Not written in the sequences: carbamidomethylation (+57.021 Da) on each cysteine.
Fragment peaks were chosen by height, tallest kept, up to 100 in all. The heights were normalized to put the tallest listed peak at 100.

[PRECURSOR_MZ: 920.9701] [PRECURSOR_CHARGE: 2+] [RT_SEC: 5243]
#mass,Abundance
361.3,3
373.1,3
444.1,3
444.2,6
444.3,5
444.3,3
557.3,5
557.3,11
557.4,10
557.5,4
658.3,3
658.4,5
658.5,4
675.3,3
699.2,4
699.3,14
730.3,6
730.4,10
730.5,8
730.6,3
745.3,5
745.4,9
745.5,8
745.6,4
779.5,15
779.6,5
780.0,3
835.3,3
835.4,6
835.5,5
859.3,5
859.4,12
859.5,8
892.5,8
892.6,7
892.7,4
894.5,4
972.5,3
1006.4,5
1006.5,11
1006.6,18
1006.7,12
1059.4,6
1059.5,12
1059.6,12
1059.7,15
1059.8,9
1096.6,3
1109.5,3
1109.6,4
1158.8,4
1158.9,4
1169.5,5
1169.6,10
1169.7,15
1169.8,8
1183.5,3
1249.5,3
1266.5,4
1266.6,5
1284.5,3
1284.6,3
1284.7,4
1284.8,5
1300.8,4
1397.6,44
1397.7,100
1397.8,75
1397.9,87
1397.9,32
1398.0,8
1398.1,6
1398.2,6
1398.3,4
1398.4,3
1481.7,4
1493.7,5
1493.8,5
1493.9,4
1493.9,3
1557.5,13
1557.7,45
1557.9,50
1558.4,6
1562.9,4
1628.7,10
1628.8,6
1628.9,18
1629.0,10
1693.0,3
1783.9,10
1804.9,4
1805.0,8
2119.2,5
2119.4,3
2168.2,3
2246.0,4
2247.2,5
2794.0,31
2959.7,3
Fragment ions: y3 +TLK 361.3; y5 +PV 557.3; y6 +T 658.4; y7 +S 745.4; y8 +F 892.5; y9 +N 1006.6; y10 +Y 1169.7; y11 +M 1300.8; y12 +P 1397.7; y12^2+ 699.3; y13 +C 1557.9; y13^2+ 779.5; y14 +A 1628.9; b4 444.2; b7 +PMY 835.4; b9 +NF 1096.6; b10 +S 1183.5; b11 +T 1284.8; b11-H2O 1266.6
Peptide call: VIACPMYNFSTPVTLK - near certain
Mods: only the fixed ones; Precursor error: -0.4 ppm; Intensity explained: 28%; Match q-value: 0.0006; Protein match: FMN-dependent NADH:quinone oxidoreductase (azoR, Q6MUK2); Protein positions: 82-97; Measured neutral mass: 1839.926 Da; Residues whose order the peaks leave open: V1-I2, P12-V13, T14-K16

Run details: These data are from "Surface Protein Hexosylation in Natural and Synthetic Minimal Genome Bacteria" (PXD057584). The study covers Mycoplasmoides genitalium G37 and Mycoplasma mycoides subsp. capri str. GM12. Recorded for this sample: strain: JCVI-Syn3A; material: membrane-enriched cell fraction; genotype: synthetic minimal genome; medium: SP4 medium with 3 mg/mL maltose; time: stationary phase; extract: trypsin/Lys-C digest, C18 cleanup. Enzyme used for proteolysis: trypsin. Spectrometer: LTQ Orbitrap Velos Pro. Fragment masses are of low resolution, good to about 0.5 m/z.